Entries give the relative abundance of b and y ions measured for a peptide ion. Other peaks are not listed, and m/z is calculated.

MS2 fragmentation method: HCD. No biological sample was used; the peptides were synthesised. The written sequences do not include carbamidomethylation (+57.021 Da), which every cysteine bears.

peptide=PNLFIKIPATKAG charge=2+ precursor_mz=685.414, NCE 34
m/z 147.076 intensiteit 3 "y2",
m/z 212.103 intensiteit 100 "b2",
m/z 275.171 intensiteit 19 "y3",
m/z 325.187 intensiteit 63 "b3",
m/z 376.219 intensiteit 9 "y4",
m/z 447.256 intensiteit 2 "y5",
m/z 472.255 intensiteit 32 "b4",
m/z 544.309 intensiteit 56 "y6",
m/z 579.866 intensiteit 1 "y11^2+",
m/z 585.340 intensiteit 15 "b5",
m/z 612.379 intensiteit 3 "b11^2+",
m/z 636.887 intensiteit 3 "y12^2+",
m/z 647.898 intensiteit 7 "b12^2+",
m/z 657.393 intensiteit 10 "y7",
m/z 713.434 intensiteit 8 "b6",
m/z 785.488 intensiteit 14 "y8",
m/z 826.519 intensiteit 15 "b7",
m/z 898.572 intensiteit 11 "y9",
m/z 994.608 intensiteit 3 "b9",
m/z 1045.641 intensiteit 10 "y10",
m/z 1095.656 intensiteit 4 "b10",
m/z 1158.724 intensiteit 5 "y11",
m/z 1272.767 intensiteit 1 "y12"

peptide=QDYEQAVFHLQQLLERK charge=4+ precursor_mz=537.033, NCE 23
m/z 152.111 intensiteit 12 "y2^2+",
m/z 244.093 intensiteit 12 "b2",
m/z 432.257 intensiteit 18 "y3",
m/z 437.923 intensiteit 24 "y10^3+",
m/z 470.945 intensiteit 41 "y11^3+",
m/z 494.624 intensiteit 100 "y12^3+",
m/z 514.317 intensiteit 12 "y8^2+",
m/z 536.199 intensiteit 12 "b4",
m/z 545.341 intensiteit 35 "y4",
m/z 580.325 intensiteit 59 "y14^3+",
m/z 582.846 intensiteit 24 "y9^2+",
m/z 634.679 intensiteit 65 "y15^3+",
m/z 656.380 intensiteit 65 "y10^2+",
m/z 658.425 intensiteit 6 "y5",
m/z 664.257 intensiteit 6 "b5",
m/z 673.022 intensiteit 24 "y16^3+",
m/z 680.320 intensiteit 6 "b11^2+",
m/z 705.914 intensiteit 35 "y11^2+",
m/z 741.433 intensiteit 29 "y12^2+",
m/z 744.349 intensiteit 12 "b12^2+",
m/z 805.462 intensiteit 12 "y13^2+"

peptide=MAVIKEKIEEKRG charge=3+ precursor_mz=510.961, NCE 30
m/z 203.085 intensiteit 49 "b2",
m/z 232.140 intensiteit 2 "y2",
m/z 302.153 intensiteit 21 "b3",
m/z 309.664 intensiteit 1 "y5^2+",
m/z 360.235 intensiteit 13 "y3",
m/z 366.206 intensiteit 6 "y6^2+",
m/z 415.237 intensiteit 2 "b4",
m/z 430.253 intensiteit 5 "y7^2+",
m/z 457.281 intensiteit 3 "b8^2+",
m/z 489.278 intensiteit 11 "y4",
m/z 494.775 intensiteit 11 "y8^2+",
m/z 558.822 intensiteit 63 "y9^2+",
m/z 586.323 intensiteit 1 "b10^2+",
m/z 615.364 intensiteit 88 "y10^2+",
m/z 618.321 intensiteit 21 "y5",
m/z 664.898 intensiteit 100 "y11^2+",
m/z 672.375 intensiteit 3 "b6",
m/z 700.417 intensiteit 96 "y12^2+",
m/z 731.405 intensiteit 13 "y6",
m/z 800.470 intensiteit 2 "b7",
m/z 859.500 intensiteit 9 "y7",
m/z 988.542 intensiteit 10 "y8",
m/z 1116.637 intensiteit 4 "y9"

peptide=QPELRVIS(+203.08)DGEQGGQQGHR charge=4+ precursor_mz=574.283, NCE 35
m/z 175.119 intensiteit 41 "y1",
m/z 209.110 intensiteit 2 "y5^3+",
m/z 312.178 intensiteit 13 "y2",
m/z 341.673 intensiteit 7 "y6^2+",
m/z 369.199 intensiteit 45 "y3",
m/z 370.183 intensiteit 15 "y7^2+",
m/z 434.213 intensiteit 7 "y8^2+",
m/z 497.258 intensiteit 49 "y4",
m/z 527.245 intensiteit 8 "y10^2+",
m/z 625.316 intensiteit 15 "y5",
m/z 682.338 intensiteit 33 "y6",
m/z 739.359 intensiteit 100 "y7",
m/z 867.418 intensiteit 31 "y8",
m/z 1053.482 intensiteit 11 "y10"

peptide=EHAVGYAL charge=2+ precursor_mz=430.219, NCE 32
m/z 132.102 intensiteit 100 "y1",
m/z 203.139 intensiteit 21 "y2",
m/z 267.109 intensiteit 26 "b2",
m/z 338.146 intensiteit 30 "b3",
m/z 437.214 intensiteit 6 "b4",
m/z 494.236 intensiteit 21 "b5",
m/z 657.299 intensiteit 30 "b6",
m/z 728.336 intensiteit 10 "b7"

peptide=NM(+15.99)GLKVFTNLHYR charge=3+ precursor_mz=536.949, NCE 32
m/z 175.119 intensiteit 34 "y1",
m/z 238.124 intensiteit 21 "y3^2+",
m/z 262.086 intensiteit 32 "b2",
m/z 294.666 intensiteit 14 "y4^2+",
m/z 319.107 intensiteit 12 "b3",
m/z 338.182 intensiteit 43 "y2",
m/z 351.688 intensiteit 9 "y5^2+",
m/z 402.212 intensiteit 18 "y6^2+",
m/z 432.191 intensiteit 8 "b4",
m/z 454.239 intensiteit 4 "b8^2+",
m/z 475.241 intensiteit 100 "y3",
m/z 475.746 intensiteit 26 "y7^2+",
m/z 511.260 intensiteit 5 "b9^2+",
m/z 525.280 intensiteit 32 "y8^2+",
m/z 560.286 intensiteit 3 "b5",
m/z 588.325 intensiteit 39 "y4",
m/z 589.327 intensiteit 53 "y9^2+",
m/z 645.870 intensiteit 6 "y10^2+",
m/z 659.354 intensiteit 12 "b6",
m/z 674.380 intensiteit 65 "y11^2+",
m/z 702.368 intensiteit 49 "y5",
m/z 747.898 intensiteit 10 "y12^2+",
m/z 803.416 intensiteit 47 "y6",
m/z 806.423 intensiteit 8 "b7",
m/z 907.471 intensiteit 5 "b8",
m/z 950.484 intensiteit 61 "y7",
m/z 1021.514 intensiteit 8 "b9",
m/z 1049.553 intensiteit 27 "y8",
m/z 1177.648 intensiteit 3 "y9"